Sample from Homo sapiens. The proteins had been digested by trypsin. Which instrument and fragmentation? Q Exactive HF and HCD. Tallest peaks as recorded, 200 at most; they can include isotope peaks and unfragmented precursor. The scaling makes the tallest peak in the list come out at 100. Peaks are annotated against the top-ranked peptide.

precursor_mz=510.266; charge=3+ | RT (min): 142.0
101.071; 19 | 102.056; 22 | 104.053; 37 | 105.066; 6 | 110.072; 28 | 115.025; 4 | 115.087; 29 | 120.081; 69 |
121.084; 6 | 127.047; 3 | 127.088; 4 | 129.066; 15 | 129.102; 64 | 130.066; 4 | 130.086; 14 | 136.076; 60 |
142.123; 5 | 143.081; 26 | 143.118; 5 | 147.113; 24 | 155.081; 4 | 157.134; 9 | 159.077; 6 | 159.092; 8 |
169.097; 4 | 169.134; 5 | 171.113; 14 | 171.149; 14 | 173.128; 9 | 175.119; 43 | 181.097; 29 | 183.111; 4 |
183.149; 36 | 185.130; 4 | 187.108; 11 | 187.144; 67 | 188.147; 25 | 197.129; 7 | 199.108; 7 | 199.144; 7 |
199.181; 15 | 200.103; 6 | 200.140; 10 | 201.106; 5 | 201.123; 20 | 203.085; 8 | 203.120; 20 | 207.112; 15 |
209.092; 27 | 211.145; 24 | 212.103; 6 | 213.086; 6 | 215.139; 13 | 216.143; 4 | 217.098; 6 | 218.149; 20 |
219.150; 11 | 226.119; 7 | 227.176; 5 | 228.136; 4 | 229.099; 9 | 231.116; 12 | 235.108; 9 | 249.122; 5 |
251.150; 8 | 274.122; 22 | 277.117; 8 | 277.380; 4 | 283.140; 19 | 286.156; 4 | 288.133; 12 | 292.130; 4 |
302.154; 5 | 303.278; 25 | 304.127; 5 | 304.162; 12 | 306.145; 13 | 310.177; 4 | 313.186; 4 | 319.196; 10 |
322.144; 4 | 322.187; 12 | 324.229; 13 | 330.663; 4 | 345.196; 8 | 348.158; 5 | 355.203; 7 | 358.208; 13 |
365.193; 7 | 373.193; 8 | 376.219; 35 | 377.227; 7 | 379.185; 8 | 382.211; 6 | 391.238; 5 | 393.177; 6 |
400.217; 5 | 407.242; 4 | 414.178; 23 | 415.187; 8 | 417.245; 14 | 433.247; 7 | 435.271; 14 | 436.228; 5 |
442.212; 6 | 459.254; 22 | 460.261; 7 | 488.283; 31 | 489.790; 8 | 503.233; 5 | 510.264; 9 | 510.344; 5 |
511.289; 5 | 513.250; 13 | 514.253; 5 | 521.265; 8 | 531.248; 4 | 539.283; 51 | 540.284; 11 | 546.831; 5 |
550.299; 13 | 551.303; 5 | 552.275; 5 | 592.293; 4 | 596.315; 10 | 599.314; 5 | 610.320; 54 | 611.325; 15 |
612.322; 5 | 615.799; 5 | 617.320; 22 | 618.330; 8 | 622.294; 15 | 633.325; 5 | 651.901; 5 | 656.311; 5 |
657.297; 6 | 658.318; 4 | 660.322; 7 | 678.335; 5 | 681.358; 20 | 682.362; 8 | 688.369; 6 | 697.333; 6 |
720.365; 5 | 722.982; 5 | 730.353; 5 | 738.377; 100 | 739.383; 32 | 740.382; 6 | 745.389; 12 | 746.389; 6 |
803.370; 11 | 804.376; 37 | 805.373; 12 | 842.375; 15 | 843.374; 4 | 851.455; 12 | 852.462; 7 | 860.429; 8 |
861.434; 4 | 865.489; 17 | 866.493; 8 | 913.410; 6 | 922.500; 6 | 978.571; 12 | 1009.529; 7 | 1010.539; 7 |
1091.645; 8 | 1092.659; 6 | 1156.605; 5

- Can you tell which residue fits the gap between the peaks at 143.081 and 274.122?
  The gap comes to 131.041. The residue that fits is methionine (M), residue mass 131.040.

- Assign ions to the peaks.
  147.11 → y1
218.15 → y2
319.20 → y3
376.22 → y4
539.28 → y5
610.32 → y6
681.36 → y7
738.38 → y8
851.46 → y9
922.50 → y10
1009.53 → y11
1156.61 → y12
143.08 → b2
274.12 → b3
373.19 → b4
129.10 → y1-18
130.09 → y1-17
200.14 → y2-18
201.12 → y2-17
358.21 → y4-18
720.37 → y8-18
660.32 → b7-18
115.09 → a2
345.20 → a4
510.26 → p^3+
200.10 → internal GAA
288.13 → internal FSA-18
292.13 → internal AYG
302.15 → internal AMV
306.15 → internal FSA
313.19 → internal ALGA
393.18 → internal AYGT
104.05 → Imm-M
120.08 → Imm-F
136.08 → Imm-Y
121.08 → Imm-F isotope
540.28 → y5 isotope
611.33 → y6 isotope
682.36 → y7 isotope
739.38 → y8 isotope
740.38 → y8 2nd isotope
852.46 → y9 isotope
1010.54 → y11 isotope

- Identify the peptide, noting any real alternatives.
  #1 AAMVFSALGAAYGTAK, 99%

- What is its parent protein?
  V-type proton ATPase 16 kDa proteolipid subunit c (ATP6V0C, P27449), residues 21 to 36.

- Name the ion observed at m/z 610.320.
  The peak at m/z 610.320 is the ion y6, which here means the last 6 residues (AYGTAK), charge 1+.

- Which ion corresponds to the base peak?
  The annotation at m/z 738.377 is y8, which stands for the last 8 residues (GAAYGTAK), charge 1+.

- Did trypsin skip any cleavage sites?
  No missed cleavages.